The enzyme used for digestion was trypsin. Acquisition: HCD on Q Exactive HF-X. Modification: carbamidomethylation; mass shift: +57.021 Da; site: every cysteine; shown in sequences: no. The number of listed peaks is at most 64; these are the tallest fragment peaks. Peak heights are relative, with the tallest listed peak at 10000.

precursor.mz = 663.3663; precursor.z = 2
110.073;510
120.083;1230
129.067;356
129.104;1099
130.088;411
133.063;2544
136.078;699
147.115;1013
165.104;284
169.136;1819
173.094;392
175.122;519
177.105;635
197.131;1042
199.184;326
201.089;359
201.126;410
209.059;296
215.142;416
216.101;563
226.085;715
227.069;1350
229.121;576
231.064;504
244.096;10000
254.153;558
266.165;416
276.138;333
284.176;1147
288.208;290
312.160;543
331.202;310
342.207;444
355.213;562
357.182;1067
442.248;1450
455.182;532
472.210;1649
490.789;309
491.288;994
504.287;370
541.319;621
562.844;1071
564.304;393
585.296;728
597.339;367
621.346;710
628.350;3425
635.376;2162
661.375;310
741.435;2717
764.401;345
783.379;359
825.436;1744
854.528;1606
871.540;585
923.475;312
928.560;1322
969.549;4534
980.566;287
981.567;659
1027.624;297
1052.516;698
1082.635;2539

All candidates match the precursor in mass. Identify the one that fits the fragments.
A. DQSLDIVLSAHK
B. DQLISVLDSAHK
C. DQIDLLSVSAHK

C (DQIDLLSVSAHK). Matched ions (b and y): 6 for A, 8 for B and 13 for C.

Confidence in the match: confident
Ions assigned: 110.073 is imm H, 129.104 is y1-H2O, 130.088 is y1-NH3, 147.115 is y1, 201.126 is int. LS, 216.101 is a2, 226.085 is b2-H2O, 227.069 is b2-NH3, 229.121 is int. ID, 244.096 is b2, 266.165 is y2-H2O, 284.176 is y2, 342.207 is int. IDL, 355.213 is y3, 357.182 is b3, 442.248 is y4, 455.182 is b4-NH3, 472.210 is b4, 541.319 is y5, 585.296 is b5, 597.339 is y11-NH3^2+, 628.350 is y6, 741.435 is y7, 854.528 is y8, 969.549 is y9, 1082.635 is y10